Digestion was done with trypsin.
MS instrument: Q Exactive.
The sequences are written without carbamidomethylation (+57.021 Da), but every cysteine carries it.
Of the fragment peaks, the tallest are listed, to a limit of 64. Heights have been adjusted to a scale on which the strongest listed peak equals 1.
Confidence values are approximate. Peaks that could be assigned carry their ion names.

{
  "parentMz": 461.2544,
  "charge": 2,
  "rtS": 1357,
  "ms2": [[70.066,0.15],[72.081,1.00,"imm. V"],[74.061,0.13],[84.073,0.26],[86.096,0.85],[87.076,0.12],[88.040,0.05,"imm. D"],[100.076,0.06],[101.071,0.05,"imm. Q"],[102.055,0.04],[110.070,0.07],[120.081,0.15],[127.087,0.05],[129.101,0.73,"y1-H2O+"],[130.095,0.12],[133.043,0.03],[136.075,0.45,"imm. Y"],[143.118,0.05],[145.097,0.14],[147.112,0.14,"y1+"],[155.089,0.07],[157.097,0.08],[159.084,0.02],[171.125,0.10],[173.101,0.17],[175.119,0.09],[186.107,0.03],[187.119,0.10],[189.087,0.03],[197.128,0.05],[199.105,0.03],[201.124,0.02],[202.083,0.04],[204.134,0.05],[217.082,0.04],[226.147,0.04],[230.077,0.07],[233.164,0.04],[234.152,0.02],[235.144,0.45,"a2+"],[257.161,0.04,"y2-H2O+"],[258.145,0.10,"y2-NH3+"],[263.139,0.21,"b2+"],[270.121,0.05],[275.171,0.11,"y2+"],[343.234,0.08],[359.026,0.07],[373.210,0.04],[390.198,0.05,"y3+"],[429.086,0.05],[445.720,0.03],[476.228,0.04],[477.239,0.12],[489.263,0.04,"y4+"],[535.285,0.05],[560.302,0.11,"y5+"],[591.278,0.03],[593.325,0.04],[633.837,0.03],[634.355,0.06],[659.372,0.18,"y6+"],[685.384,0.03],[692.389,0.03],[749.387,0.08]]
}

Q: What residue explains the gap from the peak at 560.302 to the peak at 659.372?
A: Between the peaks lies a gap of 99.070, matching valine (V), for which the residue mass is 99.068.

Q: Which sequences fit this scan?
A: VYVAVDQK
Chance of being right: 99%
Alternative assignments: none in contention

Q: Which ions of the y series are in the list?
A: y1, y2, y3, y4, y5 and y6.

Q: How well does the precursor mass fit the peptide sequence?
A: theoretical_mz=461.2556; error=-2.7 ppm.

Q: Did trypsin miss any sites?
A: There are none.

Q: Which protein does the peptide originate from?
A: Eukaryotic translation initiation factor 3 subunit G (GSMUA_325430.1, A0A804KZ56, Musa acuminata), residues 235 to 242; number of other genes with the same peptide: 5.